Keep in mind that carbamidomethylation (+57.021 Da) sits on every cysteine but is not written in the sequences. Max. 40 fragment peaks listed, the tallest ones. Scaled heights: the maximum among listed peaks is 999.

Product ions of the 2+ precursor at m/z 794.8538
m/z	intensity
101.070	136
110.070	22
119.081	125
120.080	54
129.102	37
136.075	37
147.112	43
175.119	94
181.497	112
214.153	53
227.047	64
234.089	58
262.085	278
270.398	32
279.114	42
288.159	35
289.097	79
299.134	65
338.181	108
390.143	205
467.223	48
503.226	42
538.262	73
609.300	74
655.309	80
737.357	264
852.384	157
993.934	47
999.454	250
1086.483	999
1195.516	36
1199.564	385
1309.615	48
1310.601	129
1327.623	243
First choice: TCQISFDQAAEYR
Probability: 99%
Elemental formula: C67H101N19O24S
Calculated monoisotopic mass: 1587.6988 Da
Share of listed intensity explained: 84%
From protein: rRNA metabolism protein, SBDS family protein (TGME49_202470, S8GNT1)
Organism: Toxoplasma gondii
Precursor neutral mass: 1587.693 Da
Residues the ladder does not order: T1-C2
Identified fragments: 1086.483 is y9; 1199.564 is y10; 262.085 is b2; 737.357 is y6; 999.454 is y8; 1327.623 is y11; 390.143 is b3; 852.384 is y7; 101.070 is Imm-Q; 1310.601 is y11-NH3; 338.181 is y2; 175.119 is y1; 655.309 is y11-H2O++; 289.097 is internal CQ; 609.300 is y5; 538.262 is y4; 234.089 is a2; 120.080 is Imm-F; 1309.615 is y11-H2O; 467.223 is y3; 503.226 is b4; 136.075 is Imm-Y

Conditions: Sample origin: Toxoplasma gondii ME49. The sample: strain: ME49; extract: in-gel tryptic digest. Digested with trypsin. Tandem mass spectra were obtained on Orbitrap Eclipse.